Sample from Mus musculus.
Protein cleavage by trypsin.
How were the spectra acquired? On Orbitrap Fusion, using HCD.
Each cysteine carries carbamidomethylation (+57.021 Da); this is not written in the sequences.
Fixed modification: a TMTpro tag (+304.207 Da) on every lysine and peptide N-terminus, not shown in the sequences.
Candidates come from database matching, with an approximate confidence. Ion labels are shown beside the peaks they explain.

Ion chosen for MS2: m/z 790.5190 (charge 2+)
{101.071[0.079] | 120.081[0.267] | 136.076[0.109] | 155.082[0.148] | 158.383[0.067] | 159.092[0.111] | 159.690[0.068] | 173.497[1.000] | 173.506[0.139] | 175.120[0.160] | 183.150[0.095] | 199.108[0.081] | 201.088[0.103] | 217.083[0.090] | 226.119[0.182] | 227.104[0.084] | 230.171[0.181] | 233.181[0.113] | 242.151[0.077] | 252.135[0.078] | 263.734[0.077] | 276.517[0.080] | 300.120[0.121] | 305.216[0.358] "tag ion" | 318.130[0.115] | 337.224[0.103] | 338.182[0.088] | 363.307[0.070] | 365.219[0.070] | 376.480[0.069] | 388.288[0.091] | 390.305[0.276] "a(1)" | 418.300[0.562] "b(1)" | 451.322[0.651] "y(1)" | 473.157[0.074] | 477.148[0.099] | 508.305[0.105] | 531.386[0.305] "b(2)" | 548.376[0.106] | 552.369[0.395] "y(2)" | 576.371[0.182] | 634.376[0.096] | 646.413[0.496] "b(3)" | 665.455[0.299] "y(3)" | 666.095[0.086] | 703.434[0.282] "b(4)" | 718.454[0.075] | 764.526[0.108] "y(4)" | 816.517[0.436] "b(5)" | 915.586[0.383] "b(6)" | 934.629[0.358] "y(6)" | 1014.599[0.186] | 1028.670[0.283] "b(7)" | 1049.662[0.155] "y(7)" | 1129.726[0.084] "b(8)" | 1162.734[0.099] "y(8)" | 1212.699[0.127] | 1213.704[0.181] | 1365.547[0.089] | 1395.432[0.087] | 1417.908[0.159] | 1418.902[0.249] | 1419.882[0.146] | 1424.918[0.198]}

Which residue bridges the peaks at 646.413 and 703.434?
The match is glycine (G): gap 57.021, residue mass 57.021.

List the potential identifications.
LIDGIVLTK
Assignment confidence: high